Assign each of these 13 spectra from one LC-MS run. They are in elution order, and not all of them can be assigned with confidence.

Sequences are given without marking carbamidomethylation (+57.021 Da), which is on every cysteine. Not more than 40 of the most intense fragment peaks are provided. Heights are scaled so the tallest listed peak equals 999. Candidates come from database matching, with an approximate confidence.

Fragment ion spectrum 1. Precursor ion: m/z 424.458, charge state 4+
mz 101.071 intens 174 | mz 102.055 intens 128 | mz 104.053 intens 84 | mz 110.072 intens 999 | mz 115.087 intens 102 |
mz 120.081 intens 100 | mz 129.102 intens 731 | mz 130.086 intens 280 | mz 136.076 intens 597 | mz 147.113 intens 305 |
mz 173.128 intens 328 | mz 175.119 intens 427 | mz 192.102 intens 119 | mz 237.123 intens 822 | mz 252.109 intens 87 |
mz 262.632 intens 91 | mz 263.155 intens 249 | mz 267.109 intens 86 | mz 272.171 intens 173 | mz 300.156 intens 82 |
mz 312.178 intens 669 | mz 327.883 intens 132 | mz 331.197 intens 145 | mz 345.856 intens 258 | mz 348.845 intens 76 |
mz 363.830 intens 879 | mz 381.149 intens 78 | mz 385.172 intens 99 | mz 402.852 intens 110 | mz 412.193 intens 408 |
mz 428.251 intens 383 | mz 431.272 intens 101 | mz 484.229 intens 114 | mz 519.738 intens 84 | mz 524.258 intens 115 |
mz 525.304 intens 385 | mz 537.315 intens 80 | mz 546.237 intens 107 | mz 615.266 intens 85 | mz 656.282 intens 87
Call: TYTVNHETSHPPPSK
Match probability: 90%
Formula: C74H111N21O25; Matched intensity: 51%; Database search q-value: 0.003; From protein: Calmin (CLMN, Q96JQ2); Position in protein: 335-349; Protein's organism: Homo sapiens; Order not fixed by the main ion series: T1-H10, P13-S14
Identified fragments:
mz,ion
102.055,immonium E
110.072,immonium H
129.102,y1-H2O
130.086,y1-NH3
136.076,immonium Y
147.113,y1
237.123,a2
252.109,internal-NH
263.155,y5++
267.109,internal-HE
331.197,y3
381.149,internal-NHE
428.251,y4
525.304,y5

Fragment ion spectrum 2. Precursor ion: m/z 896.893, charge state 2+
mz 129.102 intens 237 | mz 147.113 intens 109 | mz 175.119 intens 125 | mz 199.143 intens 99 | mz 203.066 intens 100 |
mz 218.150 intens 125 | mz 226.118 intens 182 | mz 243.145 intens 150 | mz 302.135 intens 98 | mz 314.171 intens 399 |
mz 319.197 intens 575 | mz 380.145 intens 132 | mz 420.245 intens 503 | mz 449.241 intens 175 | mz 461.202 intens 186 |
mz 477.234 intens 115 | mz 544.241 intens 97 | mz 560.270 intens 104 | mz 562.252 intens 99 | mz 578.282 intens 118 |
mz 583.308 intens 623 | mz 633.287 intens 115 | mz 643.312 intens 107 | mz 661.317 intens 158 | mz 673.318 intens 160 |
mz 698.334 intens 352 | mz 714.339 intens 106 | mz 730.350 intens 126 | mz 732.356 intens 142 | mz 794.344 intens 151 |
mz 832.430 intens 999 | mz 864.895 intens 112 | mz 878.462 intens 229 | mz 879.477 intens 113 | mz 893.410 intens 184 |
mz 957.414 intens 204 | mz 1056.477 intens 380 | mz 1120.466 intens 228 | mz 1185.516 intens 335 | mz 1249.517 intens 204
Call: SDVNKEYYTQNM(+15.99)ER
Match probability: 90%
Formula: C74H113N21O29S; Matched intensity: 27%; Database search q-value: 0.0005; From protein: Pre-mRNA-splicing factor RBM22 (RBM22, Q9NW64); Position in protein: 110-123; Protein's organism: Homo sapiens; Order not fixed by the main ion series: S1-D2, N4-K5, T9-E13
Identified fragments:
mz,ion
175.119,y1
203.066,b2
302.135,b3
673.318,b6
730.350,y6-CH4SO
794.344,y6
864.895,p-CH4SO++
893.410,y7-CH4SO
957.414,y7
1056.477,y8-CH4SO
1120.466,y8
1185.516,y9-CH4SO
1249.517,y9

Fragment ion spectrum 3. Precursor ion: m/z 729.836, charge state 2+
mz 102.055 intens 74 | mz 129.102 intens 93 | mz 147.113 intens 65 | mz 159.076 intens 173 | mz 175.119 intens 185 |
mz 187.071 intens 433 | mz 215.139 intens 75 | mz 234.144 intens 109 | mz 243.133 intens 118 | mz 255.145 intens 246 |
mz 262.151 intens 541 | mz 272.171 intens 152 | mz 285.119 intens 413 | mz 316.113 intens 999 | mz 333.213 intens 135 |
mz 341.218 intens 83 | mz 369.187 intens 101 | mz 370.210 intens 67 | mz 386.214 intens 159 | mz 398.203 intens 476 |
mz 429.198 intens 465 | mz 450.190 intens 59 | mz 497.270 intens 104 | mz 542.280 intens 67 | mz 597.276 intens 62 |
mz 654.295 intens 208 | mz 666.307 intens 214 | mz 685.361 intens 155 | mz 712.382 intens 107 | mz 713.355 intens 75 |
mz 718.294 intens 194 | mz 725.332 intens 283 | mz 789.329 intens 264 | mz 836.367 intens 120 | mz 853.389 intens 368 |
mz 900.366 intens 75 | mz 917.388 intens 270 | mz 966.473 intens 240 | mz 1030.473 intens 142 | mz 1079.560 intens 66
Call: DAELIQAGHM(+15.99)DSR
Match probability: 99%
Formula: C58H95N19O23S; Matched intensity: 66%; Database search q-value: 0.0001; From protein: Bromodomain-containing protein 8 (BRD8, Q9H0E9); Position in protein: 125-137; Protein's organism: Homo sapiens; Order not fixed by the main ion series: D1-A2, G8-D11
Identified fragments:
mz,ion
102.055,immonium E
159.076,a2
175.119,y1
187.071,b2
215.139,internal-EL-CO
243.133,internal-EL
262.151,y2
316.113,b3
370.210,internal-IQAG
429.198,b4
450.190,y8-H2O++
542.280,b5
597.276,y5-CH4SO
654.295,y6-CH4SO
718.294,y6
725.332,y7-CH4SO
789.329,y7
853.389,y8-CH4SO
900.366,y8-NH3
917.388,y8
966.473,y9-CH4SO
1030.473,y9
1079.560,y10-CH4SO

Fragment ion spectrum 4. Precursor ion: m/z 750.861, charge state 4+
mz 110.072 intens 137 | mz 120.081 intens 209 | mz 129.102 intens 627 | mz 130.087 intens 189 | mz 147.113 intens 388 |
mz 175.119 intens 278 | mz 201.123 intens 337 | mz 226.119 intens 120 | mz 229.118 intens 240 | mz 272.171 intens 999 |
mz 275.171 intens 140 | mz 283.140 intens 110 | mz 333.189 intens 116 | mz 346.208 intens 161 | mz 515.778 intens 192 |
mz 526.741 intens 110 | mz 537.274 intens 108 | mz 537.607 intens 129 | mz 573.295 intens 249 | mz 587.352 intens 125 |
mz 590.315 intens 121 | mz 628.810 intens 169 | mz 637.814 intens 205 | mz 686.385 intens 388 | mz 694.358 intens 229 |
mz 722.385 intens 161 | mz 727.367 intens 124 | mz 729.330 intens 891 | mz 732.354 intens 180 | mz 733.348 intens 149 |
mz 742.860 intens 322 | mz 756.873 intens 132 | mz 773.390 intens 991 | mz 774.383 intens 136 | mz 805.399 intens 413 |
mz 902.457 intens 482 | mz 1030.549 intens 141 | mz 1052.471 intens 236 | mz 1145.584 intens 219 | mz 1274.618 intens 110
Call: VKKEEEEEENFPGQASSQQVHSENIK
Match probability: 60%
Identified fragments:
mz,ion
110.072,immonium H
120.081,immonium F
129.102,y1-H2O
130.087,y1-NH3
147.113,y1
283.140,internal-PGQ
537.274,y15+++
537.607,y15+++ isotope
573.295,y5-NH3
590.315,y5
628.810,y11++
727.367,y6
756.873,y14++
805.399,y15++

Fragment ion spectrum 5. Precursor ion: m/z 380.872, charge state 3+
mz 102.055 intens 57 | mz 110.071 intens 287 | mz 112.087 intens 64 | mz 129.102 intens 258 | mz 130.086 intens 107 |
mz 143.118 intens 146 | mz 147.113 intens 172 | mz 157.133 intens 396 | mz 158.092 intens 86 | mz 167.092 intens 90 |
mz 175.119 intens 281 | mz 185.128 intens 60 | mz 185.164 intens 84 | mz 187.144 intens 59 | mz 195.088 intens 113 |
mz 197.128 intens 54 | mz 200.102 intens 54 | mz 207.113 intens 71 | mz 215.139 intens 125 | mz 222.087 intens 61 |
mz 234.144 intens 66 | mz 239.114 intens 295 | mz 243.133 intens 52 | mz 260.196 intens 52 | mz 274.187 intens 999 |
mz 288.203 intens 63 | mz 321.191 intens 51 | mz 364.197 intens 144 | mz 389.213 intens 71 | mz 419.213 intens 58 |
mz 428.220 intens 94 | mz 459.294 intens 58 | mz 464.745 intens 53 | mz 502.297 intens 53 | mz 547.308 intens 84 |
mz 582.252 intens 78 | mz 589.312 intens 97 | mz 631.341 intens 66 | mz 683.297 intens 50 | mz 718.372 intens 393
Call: ALTHSELDVR
Match probability: 99%
Formula: C48H81N15O17; Matched intensity: 65%; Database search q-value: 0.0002; From protein: Serine protease hepsin (HPN, P05981); Position in protein: 98-107; Protein's organism: Homo sapiens; Order not fixed by the main ion series: A1-L2
Identified fragments:
mz,ion
102.055,immonium E
110.071,immonium H
112.087,immonium R-NH3
157.133,a2
158.092,y1-NH3
175.119,y1
185.128,b2
187.144,internal-LT-CO
197.128,internal-LT-H2O
215.139,internal-LT
239.114,internal-TH
243.133,internal-EL
274.187,y2
389.213,y3
419.213,y7-H2O++
428.220,y7++
502.297,y4
631.341,y5
718.372,y6

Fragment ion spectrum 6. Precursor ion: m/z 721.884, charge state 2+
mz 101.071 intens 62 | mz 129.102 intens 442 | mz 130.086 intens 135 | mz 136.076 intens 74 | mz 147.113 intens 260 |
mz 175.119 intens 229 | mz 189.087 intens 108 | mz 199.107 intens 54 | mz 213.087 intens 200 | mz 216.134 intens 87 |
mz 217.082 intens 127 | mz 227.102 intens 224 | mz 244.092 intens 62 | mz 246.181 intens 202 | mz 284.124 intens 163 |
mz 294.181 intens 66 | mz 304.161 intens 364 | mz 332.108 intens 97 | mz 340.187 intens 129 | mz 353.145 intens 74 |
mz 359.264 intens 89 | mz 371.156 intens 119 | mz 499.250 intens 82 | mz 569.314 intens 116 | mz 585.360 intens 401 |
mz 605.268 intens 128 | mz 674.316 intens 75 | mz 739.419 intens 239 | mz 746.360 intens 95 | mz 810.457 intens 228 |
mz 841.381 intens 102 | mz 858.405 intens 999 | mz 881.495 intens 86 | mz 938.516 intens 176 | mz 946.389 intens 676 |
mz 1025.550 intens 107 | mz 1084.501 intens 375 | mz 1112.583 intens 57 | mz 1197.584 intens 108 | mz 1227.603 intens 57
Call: RGSLSNAGDPEIVK
Match probability: 90%
Formula: C60H103N19O22; Matched intensity: 44%; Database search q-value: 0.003; From protein: Nardilysin (NRDC, O43847); Position in protein: 92-105; Protein's organism: Homo sapiens; Order not fixed by the main ion series: R1-D9, P10-E11
Identified fragments:
mz,ion
129.102,y1-H2O
130.086,y1-NH3
147.113,y1
244.092,internal-AGD
246.181,y2
340.187,internal-PEI
359.264,y3
585.360,y5
841.381,b9-NH3
858.405,b9
1084.501,b11
1197.584,b12
Further peaks fit a co-eluting peptide: SEDSSGAAGLSGLHR (2+, m/z 722.35): y1 175.119, b2 217.082, b3 332.108, y5 569.314, y7 739.419, y8 810.457, y9 881.495, y10 938.516, y11 1025.550, y12 1112.583, y13 1227.603

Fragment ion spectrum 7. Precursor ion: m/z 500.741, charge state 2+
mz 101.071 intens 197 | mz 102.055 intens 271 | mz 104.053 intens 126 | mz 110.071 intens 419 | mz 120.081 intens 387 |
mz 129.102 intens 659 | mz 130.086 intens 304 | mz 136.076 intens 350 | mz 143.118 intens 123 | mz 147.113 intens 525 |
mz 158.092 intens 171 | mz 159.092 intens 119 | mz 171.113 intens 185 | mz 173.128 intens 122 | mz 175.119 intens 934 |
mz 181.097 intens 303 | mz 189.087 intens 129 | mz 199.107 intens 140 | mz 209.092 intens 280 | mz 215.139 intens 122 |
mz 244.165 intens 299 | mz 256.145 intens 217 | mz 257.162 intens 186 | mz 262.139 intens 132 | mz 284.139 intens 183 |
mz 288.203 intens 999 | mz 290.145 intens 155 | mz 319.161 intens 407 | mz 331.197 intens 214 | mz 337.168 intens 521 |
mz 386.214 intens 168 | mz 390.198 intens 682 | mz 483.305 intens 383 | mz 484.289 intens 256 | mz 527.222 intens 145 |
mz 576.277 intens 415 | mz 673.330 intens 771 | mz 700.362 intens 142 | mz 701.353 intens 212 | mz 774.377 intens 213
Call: EPTPWAGDK
Match probability: 99%
Formula: C45H65N11O15; Matched intensity: 44%; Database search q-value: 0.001; From protein: Male-specific lethal 1 homolog (MSL1, Q68DK7); Position in protein: 148-156; Protein's organism: Homo sapiens; Order not fixed by the main ion series: E1-P2
Identified fragments:
mz,ion
102.055,a1
129.102,y1-H2O
130.086,y1-NH3
147.113,y1
159.092,immonium W
199.107,a2
209.092,b2-H2O
262.139,y2
319.161,y3
337.168,y6++
390.198,y4
527.222,internal-PWAGD
576.277,y5
673.330,y6
774.377,y7

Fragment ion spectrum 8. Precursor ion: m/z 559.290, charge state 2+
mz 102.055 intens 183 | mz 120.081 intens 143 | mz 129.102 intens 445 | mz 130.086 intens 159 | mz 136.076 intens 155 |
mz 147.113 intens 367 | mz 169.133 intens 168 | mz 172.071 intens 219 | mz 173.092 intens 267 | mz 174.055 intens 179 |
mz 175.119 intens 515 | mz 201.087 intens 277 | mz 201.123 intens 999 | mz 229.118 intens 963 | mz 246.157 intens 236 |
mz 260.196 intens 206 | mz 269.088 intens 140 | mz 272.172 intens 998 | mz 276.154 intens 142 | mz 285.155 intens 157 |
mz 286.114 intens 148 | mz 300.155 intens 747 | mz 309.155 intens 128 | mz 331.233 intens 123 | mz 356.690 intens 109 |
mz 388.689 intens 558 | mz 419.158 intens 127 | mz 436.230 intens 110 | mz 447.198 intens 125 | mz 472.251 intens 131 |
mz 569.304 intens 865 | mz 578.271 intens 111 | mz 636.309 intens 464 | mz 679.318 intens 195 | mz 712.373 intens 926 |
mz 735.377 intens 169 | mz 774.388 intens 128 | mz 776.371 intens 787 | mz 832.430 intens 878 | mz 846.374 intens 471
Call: DIIPTQM(+15.99)QR
Match probability: 99%
Formula: C46H80N14O16S; Matched intensity: 37%; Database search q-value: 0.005; From protein: Rho guanine nucleotide exchange factor 12 (ARHGEF12, Q9NZN5); Position in protein: 928-936; Protein's organism: Homo sapiens; Order not fixed by the main ion series: D1-I2, Q6-Q8
Identified fragments:
mz,ion
175.119,y1
201.123,a2
229.118,b2
356.690,y6-CH4SO++
388.689,y6++
436.230,y7-H2O++
578.271,y4
679.318,y5
712.373,y6-CH4SO
776.371,y6

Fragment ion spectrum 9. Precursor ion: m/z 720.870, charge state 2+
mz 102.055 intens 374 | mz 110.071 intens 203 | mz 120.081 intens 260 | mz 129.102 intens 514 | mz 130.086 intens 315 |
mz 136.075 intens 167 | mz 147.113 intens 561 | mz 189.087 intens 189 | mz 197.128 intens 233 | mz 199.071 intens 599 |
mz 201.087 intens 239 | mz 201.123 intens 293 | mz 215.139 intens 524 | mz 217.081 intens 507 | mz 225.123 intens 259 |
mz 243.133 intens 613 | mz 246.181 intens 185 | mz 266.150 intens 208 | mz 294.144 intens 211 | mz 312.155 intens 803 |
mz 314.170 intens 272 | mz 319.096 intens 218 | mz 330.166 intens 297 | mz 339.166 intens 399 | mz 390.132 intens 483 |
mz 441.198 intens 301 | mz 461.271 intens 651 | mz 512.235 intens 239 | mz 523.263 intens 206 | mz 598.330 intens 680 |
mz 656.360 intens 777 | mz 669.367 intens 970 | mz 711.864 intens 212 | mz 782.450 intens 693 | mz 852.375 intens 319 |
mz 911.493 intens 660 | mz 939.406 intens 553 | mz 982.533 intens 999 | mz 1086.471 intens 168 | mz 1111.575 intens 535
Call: ESLEAEIAHSQVK
Match probability: 99%
Formula: C61H101N17O23; Matched intensity: 75%; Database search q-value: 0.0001; From protein: Intraflagellar transport protein 74 homolog (IFT74, Q96LB3); Position in protein: 259-271; Protein's organism: Homo sapiens; Order not fixed by the main ion series: E1-S2, S10-Q11
Identified fragments:
mz,ion
102.055,a1
110.071,immonium H
129.102,y1-H2O
130.086,y1-NH3
147.113,y1
189.087,a2
199.071,b2-H2O
201.087,internal-EA
201.123,internal-SL
215.139,internal-LE-CO
217.081,b2
225.123,internal-LE-H2O
243.133,internal-LE
246.181,y2
312.155,b3-H2O
314.170,internal-LEA
330.166,b3
441.198,b4-H2O
461.271,y4
512.235,b5-H2O
598.330,y5
669.367,y6
711.864,p-H2O++
782.450,y7
911.493,y8
982.533,y9
1111.575,y10

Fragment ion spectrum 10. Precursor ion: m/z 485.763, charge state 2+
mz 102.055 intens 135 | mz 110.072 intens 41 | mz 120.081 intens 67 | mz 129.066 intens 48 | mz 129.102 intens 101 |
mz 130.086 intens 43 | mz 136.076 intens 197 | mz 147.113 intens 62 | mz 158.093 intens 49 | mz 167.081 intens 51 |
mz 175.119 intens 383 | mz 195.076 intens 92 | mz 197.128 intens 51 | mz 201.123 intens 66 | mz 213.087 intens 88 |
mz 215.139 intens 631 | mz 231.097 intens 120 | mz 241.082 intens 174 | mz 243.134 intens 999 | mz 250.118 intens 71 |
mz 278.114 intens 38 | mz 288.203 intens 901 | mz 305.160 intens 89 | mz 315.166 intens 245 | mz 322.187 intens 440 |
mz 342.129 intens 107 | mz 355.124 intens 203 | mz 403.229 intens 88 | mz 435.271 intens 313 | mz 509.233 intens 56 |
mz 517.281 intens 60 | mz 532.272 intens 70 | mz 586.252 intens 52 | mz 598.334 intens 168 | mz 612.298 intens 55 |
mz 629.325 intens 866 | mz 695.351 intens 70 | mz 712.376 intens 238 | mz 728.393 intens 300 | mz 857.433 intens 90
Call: LEVPEDIR
Match probability: 99%
Formula: C42H71N11O15; Matched intensity: 63%; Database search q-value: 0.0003; From protein: Anaphase-promoting complex subunit 2 (ANAPC2, Q9UJX6); Position in protein: 609-616; Protein's organism: Homo sapiens; Order not fixed by the main ion series: none
Identified fragments:
mz,ion
102.055,immonium E
158.093,y1-NH3
175.119,y1
197.128,internal-VP
215.139,a2
243.134,b2
288.203,y2
315.166,y5++
342.129,internal-PED
403.229,y3
532.272,y4
612.298,y5-NH3
629.325,y5
728.393,y6
857.433,y7

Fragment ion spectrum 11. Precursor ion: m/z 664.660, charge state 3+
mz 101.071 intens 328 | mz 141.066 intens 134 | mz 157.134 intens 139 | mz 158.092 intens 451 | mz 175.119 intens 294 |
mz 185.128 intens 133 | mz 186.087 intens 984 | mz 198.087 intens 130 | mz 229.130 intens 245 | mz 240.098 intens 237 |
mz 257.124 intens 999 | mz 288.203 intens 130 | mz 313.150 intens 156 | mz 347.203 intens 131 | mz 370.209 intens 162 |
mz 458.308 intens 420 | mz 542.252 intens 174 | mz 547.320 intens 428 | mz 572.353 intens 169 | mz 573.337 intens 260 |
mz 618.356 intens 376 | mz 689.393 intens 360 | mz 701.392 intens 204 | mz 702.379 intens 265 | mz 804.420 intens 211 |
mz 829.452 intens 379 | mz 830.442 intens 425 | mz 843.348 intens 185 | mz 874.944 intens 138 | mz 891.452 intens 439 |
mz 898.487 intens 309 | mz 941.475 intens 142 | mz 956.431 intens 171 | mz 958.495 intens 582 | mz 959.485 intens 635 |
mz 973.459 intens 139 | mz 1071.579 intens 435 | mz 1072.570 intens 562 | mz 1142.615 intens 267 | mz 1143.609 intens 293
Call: QDTERETLQSDAASLATR
Match probability: 99%
Formula: C79H134N26O34; Matched intensity: 30%; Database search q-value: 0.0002; From protein: Protein prune homolog 2 (PRUNE2, Q8WUY3); Position in protein: 1286-1303; Protein's organism: Homo sapiens; Order not fixed by the main ion series: Q1-D2, T3-L8, S14-L15, A16-T17
Identified fragments:
mz,ion
101.071,a1
158.092,y1-NH3
175.119,y1
347.203,y3
542.252,b9-H2O++
547.320,y5
618.356,y6
689.393,y7
804.420,y8
843.348,b7-NH3
874.944,y16++
891.452,y9
956.431,b8-NH3
973.459,b8
Further peaks fit a co-eluting peptide: NAALEQENGLLR (2+, m/z 664.35): b2 186.087, b3 257.124, y2 288.203, b4 370.209, y4 458.308, y5 572.353, y6 701.392, y7 829.452, y8 958.495, y9 1071.579, y10 1142.615

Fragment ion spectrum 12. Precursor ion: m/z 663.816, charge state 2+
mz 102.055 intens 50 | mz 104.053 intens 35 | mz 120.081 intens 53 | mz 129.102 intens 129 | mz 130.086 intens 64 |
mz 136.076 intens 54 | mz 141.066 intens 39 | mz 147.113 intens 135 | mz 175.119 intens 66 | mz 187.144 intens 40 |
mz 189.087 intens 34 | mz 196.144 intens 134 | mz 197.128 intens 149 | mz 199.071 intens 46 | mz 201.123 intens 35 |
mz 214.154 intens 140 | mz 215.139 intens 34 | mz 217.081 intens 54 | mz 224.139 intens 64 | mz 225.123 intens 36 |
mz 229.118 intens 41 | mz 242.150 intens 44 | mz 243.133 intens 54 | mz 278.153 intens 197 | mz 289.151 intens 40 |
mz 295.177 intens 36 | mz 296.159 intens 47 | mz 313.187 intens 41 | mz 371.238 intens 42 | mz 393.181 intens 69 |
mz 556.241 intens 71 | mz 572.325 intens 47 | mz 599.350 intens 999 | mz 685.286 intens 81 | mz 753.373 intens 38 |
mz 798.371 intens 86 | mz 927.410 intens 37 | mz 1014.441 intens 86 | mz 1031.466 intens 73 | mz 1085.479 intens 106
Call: QLASELEYDMK
Match probability: 99%
Formula: C57H91N13O21S; Matched intensity: 54%; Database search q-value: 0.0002; From protein: Condensin-2 complex subunit D3 (NCAPD3, P42695); Position in protein: 1247-1257; Protein's organism: Homo sapiens; Order not fixed by the main ion series: Q1-L2
Identified fragments:
mz,ion
102.055,immonium E
104.053,immonium M
129.102,y1-H2O
130.086,y1-NH3
136.076,immonium Y
147.113,y1
189.087,internal-SE-CO
199.071,internal-SE-H2O
214.154,a2
215.139,internal-EL-CO
217.081,internal-SE
224.139,b2-H2O
225.123,b2-NH3
242.150,b2
243.133,internal-EL
278.153,y2
295.177,b3-H2O
296.159,b3-NH3
313.187,b3
393.181,y3
556.241,y4
685.286,y5
753.373,b7-H2O
798.371,y6
927.410,y7
1014.441,y8
1031.466,b9-H2O
1085.479,y9

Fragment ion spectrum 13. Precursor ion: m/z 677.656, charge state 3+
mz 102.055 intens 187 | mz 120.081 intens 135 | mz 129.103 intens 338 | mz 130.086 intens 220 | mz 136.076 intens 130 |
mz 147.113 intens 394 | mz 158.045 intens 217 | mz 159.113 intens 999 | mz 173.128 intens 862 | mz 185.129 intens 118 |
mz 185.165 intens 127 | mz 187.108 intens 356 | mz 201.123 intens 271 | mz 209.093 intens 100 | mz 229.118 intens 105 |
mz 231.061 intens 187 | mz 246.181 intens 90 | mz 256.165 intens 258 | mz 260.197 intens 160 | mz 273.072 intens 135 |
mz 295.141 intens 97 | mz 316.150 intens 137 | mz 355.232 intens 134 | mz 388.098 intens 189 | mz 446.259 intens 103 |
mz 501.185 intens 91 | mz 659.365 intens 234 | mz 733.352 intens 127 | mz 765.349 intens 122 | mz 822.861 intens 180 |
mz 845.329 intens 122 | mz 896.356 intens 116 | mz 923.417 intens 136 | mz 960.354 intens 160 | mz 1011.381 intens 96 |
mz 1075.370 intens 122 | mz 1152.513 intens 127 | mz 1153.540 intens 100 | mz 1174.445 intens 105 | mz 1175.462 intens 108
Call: SVTVDSM(+15.99)DEEKIEEYLK
Match probability: 90%
Formula: C86H139N19O35S; Matched intensity: 42%; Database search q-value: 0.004; From protein: Transcription initiation factor IIE subunit beta (GTF2E2, P29084); Position in protein: 222-238; Protein's organism: Homo sapiens; Order not fixed by the main ion series: S1-V2, T3-V4, S6-Y15
Identified fragments:
mz,ion
102.055,immonium E
129.103,y1-H2O
130.086,y1-NH3
136.076,immonium Y
147.113,y1
159.113,a2
187.108,b2
260.197,y2
316.150,internal-TVD
733.352,y12-CH4SO++
765.349,y12++
822.861,y13++

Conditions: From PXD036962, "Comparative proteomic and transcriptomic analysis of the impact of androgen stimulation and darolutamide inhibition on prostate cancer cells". The sample was prepared from Homo sapiens. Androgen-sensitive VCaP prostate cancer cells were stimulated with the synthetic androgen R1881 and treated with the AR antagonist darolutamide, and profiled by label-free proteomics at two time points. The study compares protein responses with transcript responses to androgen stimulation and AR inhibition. Sample conditions: strain: VCaP; material: prostate cancer cell line. Digestion enzyme: trypsin. Spectra were acquired by HCD fragmentation; the instrument was Q Exactive Plus.